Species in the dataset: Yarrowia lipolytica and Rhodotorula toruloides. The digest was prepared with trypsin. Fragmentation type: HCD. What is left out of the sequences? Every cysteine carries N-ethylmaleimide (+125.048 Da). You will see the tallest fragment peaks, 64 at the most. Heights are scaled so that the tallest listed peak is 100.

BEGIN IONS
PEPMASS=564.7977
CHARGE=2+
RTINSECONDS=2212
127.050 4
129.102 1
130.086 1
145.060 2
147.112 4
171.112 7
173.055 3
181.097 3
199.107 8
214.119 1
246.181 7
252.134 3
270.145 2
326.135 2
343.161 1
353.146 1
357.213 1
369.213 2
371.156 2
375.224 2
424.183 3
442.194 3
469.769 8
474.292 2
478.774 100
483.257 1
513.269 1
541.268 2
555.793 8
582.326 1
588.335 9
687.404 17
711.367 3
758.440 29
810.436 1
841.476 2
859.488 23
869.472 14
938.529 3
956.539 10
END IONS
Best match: GDPTAVNVEVK, confident
PTMs: none
Elemental formula: C48H81N13O18
Calculated mass: 1127.5823 Da
Explained intensity: 91%
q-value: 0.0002
Neutral mass: 1127.581 Da
Order not fixed by the main ion series: G1-D2
Assignments: 129.10 -> y1-H2O | 130.09 -> y1-NH3 | 145.06 -> a2 | 147.11 -> y1 | 171.11 -> AV internal | 173.06 -> b2 | 181.10 -> PT-H2O internal | 199.11 -> PT internal | 214.12 -> VN internal | 246.18 -> y2 | 252.13 -> PTA-H2O internal | 270.15 -> PTA internal | 343.16 -> a4 | 353.15 -> b4-H2O | 357.21 -> y3-H2O | 369.21 -> PTAV internal | 371.16 -> b4 | 375.22 -> y3 | 424.18 -> b5-H2O | 442.19 -> b5 | 469.77 -> y9-H2O(2+) | 474.29 -> y4 | 478.77 -> y9(2+) | 483.26 -> PTAVN internal | 555.79 -> prec-H2O(2+) | 582.33 -> PTAVNV internal | 588.34 -> y5 | 687.40 -> y6 | 758.44 -> y7 | 841.48 -> y8-H2O | 859.49 -> y8 | 938.53 -> y9-H2O | 956.54 -> y9